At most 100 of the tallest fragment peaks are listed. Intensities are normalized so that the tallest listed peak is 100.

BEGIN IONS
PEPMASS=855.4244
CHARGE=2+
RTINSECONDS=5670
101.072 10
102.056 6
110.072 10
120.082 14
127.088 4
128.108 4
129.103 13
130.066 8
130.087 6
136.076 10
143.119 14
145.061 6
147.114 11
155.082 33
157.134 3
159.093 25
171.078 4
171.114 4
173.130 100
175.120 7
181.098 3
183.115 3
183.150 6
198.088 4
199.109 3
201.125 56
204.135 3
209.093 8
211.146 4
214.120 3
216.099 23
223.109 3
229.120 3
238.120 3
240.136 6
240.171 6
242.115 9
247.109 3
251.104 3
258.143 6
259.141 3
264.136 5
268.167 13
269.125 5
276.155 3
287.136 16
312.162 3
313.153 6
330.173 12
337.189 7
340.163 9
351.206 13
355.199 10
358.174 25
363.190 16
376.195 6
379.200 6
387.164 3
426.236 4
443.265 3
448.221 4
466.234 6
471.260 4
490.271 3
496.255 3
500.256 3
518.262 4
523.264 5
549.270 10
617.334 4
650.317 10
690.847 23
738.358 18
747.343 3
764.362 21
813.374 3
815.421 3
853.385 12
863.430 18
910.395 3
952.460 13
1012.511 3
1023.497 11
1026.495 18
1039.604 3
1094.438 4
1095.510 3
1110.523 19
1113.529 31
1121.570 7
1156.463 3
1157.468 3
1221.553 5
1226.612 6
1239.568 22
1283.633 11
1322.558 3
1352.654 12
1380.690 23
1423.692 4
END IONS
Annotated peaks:
147.114 → y1 +K
276.155 → y2 +E
363.190 → y3 +S
549.270 → y4 +W
650.317 → y5 +T
764.362 → y6 +N
863.430 → y7 +V
1026.495 → y8 +Y
1113.529 → y9 +S
1226.612 → y10 +L
1283.633 → y11 +G
1380.690 → y12 +P
690.847 → y12++
201.125 → b2 +TV
129.103 → y1-H2O
130.087 → y1-NH3
258.143 → y2-H2O
1095.510 → y9-H2O
183.115 → b2-H2O
466.234 → b5-H2O
173.130 → a2
127.088 → internal-PG-CO
143.119 → internal-GL-CO
155.082 → internal-PG
171.114 → internal-GL
198.088 → internal-NT-H2O
214.120 → internal-VN
216.099 → internal-NT
223.109 → internal-SY-CO
229.120 → internal-VE
251.104 → internal-SY
268.167 → internal-PGL
355.199 → internal-PGLS
518.262 → internal-PGLSY
617.334 → internal-PGLSYV
102.056 → immonium E
136.076 → immonium Y
159.093 → immonium W
Best candidate: TVEPGLSYVNTWSEK, 99%
Modifications: none
Calculated monoisotopic mass: 1708.8308 Da
Precursor mass error: +2.0 ppm
Explained intensity: 57%
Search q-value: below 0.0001
Protein match: Band 7 domain-containing protein (SLP3, A0A1D8PTU3)
Protein positions: 96-110
Protein's organism: Candida albicans
Order not fixed by the main ion series: T1-V2

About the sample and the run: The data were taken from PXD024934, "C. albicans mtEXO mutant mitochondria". Species sampled: Candida albicans. Recorded for this sample: material: isolated mitochondria; extract: FASP trypsin digest. The proteins underwent trypsin digestion. Data were collected with HCD fragmentation on LTQ Orbitrap Elite.